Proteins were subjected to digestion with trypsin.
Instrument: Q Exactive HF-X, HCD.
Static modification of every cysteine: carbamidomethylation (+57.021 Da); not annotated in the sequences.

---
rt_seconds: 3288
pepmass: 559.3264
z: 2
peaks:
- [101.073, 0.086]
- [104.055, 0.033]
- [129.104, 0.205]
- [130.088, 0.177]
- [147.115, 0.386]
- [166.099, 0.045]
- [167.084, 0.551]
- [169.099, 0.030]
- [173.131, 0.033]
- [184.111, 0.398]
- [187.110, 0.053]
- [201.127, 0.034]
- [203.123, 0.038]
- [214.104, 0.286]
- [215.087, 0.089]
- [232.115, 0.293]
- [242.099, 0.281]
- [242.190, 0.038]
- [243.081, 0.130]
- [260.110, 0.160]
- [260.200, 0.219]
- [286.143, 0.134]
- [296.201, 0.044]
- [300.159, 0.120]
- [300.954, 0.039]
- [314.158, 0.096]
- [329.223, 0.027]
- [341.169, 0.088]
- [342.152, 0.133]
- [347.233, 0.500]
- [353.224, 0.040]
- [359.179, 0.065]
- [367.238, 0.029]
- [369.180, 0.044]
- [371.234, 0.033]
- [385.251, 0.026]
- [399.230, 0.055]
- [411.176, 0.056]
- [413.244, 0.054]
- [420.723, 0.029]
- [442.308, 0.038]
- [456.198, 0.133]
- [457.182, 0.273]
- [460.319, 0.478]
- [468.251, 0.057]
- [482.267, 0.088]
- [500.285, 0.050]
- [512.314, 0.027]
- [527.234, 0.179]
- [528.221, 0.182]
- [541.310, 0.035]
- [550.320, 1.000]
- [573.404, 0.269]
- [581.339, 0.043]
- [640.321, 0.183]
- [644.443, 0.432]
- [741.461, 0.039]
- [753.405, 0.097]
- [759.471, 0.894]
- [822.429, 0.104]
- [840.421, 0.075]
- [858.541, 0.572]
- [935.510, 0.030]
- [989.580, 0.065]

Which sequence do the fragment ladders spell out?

Charge 2+ and m/z 559.3264 put the neutral mass of the precursor at 1116.638 Da.

y ions, from the C-terminus, starting at water plus a proton (19.018):
y1 147.115: +128.097 = K
y2 260.200: +113.085 = L/I
y3 347.233: +87.033 = S
y4 460.319: +113.086 = L/I
y5 573.404: +113.085 = L/I
y6 644.443: +71.039 = A
y7 759.471: +115.028 = D
y8 858.541: +99.070 = V
y9 989.580: +131.039 = M
What remains between the final y ion and the whole peptide (MH+)? 128.07 = Q

b series read N-terminus first; origin at a proton (1.007):
b2 260.110: +259.103 = a mass that would fit C(+57.02) + V, or M + Q
b3 359.179: +99.069 = V

Peptide match QMVDAILSLK; calc. mass 1116.621 Da. The ladders do not distinguish L from I.

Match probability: 99%
Fragment matches: 147.115 = y1 +K | 260.200 = y2 +L | 347.233 = y3 +S | 460.319 = y4 +L | 573.404 = y5 +I | 644.443 = y6 +A | 759.471 = y7 +D | 858.541 = y8 +V | 989.580 = y9 +M | 260.110 = b2 +QM | 359.179 = b3 +V | 129.104 = y1-H2O | 130.088 = y1-NH3 | 242.190 = y2-H2O | 329.223 = y3-H2O | 442.308 = y4-H2O | 741.461 = y7-H2O | 371.234 = y7-H2O^2 | 242.099 = b2-H2O | 243.081 = b2-NH3 | 341.169 = b3-H2O | 342.152 = b3-NH3 | 456.198 = b4-H2O | 457.182 = b4-NH3 | 527.234 = b5-H2O | 528.221 = b5-NH3 | 640.321 = b6-H2O | 753.405 = b7-H2O | 101.073 = a1 | 232.115 = a2 | 550.320 = p-H2O^2 | 173.131 = internal LS-CO | 201.127 = internal LS | 286.143 = internal VDA | 300.159 = internal DAI | 385.251 = internal AILS | 399.230 = internal VDAI | 413.244 = internal DAIL | 104.055 = imm(M)